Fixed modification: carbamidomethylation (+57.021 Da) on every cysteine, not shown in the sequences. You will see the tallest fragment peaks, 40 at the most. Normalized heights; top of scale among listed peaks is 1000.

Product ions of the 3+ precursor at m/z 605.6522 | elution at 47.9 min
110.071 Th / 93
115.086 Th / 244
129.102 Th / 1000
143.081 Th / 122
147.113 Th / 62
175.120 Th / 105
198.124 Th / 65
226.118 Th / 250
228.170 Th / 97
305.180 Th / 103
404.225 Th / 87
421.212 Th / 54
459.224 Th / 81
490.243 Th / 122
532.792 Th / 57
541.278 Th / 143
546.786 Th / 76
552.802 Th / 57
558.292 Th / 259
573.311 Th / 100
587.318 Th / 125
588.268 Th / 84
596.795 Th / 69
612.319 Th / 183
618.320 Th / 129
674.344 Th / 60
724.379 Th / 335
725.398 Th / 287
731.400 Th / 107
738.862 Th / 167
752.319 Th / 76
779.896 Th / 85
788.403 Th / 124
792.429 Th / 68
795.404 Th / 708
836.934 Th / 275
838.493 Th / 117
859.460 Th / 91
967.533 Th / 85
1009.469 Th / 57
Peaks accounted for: 115.086: a2 | 129.102: y1-H2O | 143.081: b2 | 147.113: y1 | 558.292: y14³⁺ | 618.320: y5 | 724.379: y12²⁺ | 731.400: y6 | 779.896: y13-NH3²⁺ | 788.403: y13²⁺ | 836.934: y14²⁺
Assignment: AAPQFQSPEKIEADRK (confidence 90%)
Mods: none; Monoisotopic mass: 1813.9323 Da; Precursor mass error: +1.4 ppm; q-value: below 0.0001; Observed mass: 1813.935 Da; Order not shown by the fragments: F5-K10, E12-R15
Likely co-fragmented peptide: VKLENEHEIIAHTAGR/3 at m/z 606.33, with 175.120: y1 | 228.170: b2 | 404.225: y4 | 612.319: y6 | 838.493: y8 | 967.533: y9

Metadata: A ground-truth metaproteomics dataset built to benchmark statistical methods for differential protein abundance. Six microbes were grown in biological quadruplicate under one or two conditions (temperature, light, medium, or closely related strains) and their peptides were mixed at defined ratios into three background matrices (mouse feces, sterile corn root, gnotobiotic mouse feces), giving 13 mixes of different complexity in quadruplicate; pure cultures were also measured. Protein digestion was performed with trypsin. Acquisition details: instrument Orbitrap Exploris 480, fragmentation HCD.